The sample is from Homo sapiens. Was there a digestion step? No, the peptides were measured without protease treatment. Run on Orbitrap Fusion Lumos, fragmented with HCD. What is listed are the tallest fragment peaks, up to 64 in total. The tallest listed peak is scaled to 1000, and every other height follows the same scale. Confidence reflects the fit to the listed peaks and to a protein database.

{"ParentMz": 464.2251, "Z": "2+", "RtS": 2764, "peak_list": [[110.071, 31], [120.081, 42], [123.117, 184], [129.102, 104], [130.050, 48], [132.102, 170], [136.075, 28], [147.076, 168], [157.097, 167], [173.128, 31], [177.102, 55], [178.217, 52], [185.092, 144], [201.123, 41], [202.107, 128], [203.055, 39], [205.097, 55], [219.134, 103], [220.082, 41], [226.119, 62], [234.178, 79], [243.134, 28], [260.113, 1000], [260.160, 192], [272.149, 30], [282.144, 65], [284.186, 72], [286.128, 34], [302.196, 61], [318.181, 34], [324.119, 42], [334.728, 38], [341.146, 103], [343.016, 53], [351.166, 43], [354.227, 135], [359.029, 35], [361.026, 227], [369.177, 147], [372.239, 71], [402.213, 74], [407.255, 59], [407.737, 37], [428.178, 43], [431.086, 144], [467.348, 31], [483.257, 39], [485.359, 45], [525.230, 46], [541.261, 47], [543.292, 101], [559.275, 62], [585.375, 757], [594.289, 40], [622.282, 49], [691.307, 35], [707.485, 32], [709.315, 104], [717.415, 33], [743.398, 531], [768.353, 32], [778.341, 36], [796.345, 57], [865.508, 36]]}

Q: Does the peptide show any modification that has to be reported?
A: No modifications to list.

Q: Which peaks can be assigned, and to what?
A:
- 132.102: y1
- 157.097: a2
- 185.092: b2
- 201.123: y2-H2O
- 219.134: y2
- 282.144: b3
- 351.166: b4-H2O
- 369.177: b4
- 541.261: y5-H2O
- 559.275: y5
- 594.289: b6
- 691.307: b7-H2O
- 709.315: b7
- 768.353: a8
- 778.341: b8-H2O
- 796.345: b8

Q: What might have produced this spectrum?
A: SPPSPQDSL (confidence 99%)

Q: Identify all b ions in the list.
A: b2, b3, b4, b6, b7 and b8.

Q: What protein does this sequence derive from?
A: mRNA decay activator protein ZFP36L1 (ZFP36L1, Q07352), residues 291 to 299.

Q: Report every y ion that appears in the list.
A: y1, y2 and y5.

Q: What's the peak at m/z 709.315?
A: The ion b7 gives the peak at m/z 709.315; it corresponds to the first 7 residues (SPPSPQD), charge 1+.